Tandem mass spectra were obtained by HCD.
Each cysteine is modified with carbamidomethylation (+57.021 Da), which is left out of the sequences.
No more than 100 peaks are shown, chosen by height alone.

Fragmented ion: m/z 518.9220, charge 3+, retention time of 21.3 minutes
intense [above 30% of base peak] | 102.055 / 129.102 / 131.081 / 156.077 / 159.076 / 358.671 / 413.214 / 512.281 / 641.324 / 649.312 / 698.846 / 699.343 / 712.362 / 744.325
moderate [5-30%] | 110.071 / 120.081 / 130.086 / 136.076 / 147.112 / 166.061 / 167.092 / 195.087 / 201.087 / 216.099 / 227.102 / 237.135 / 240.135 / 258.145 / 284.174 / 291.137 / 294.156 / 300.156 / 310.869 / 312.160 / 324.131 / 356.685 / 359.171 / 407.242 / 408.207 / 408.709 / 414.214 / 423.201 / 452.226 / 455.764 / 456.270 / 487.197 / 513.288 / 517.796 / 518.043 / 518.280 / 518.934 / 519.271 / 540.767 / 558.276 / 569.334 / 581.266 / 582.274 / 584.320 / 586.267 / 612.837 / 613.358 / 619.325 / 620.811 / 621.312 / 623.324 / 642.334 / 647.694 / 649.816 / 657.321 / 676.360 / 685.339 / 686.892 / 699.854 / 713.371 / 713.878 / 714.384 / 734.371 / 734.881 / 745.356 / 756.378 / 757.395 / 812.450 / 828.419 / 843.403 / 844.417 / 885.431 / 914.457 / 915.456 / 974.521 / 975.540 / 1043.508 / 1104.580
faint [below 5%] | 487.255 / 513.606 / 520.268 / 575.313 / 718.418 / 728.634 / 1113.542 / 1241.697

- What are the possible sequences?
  {"SAVGHEYVAEVEKH": 0.99}

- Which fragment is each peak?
  y1 +H at 156.077, y2 +K at 284.174, y3 +E at 413.214, y4 +V at 512.281, y5 +E at 641.324, y6 +A at 712.362, y6++ at 356.685, y11++ at 649.312, y12++ +V at 698.846, y13++ +A at 734.371, b2 +SA at 159.076, b3 +V at 258.145, b5 +GH at 452.226, b6 +E at 581.266, b6++ at 291.137, b7 +Y at 744.325, b8 +V at 843.403, y5-H2O++ at 312.160, b3-H2O at 240.135, a2 at 131.081, int GH-CO at 167.092, int GH at 195.087, int AE at 201.087, int VGH at 294.156, int VAE at 300.156, int GHE at 324.131, int VGHE at 423.201, int GHEY at 487.197, E immonium at 102.055, H immonium at 110.071, Y immonium at 136.076, y3 13C at 414.214, y4 13C at 513.288, b6 13C at 582.274, y11++ 13C at 649.816, y12++ 13C at 699.343, y6 13C at 713.371

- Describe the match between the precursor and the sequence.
  With a calculated m/z of 518.9231, the error comes to -2.1 ppm.

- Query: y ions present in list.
  y1, y2, y3, y4, y5, y6, y11, y12 and y13.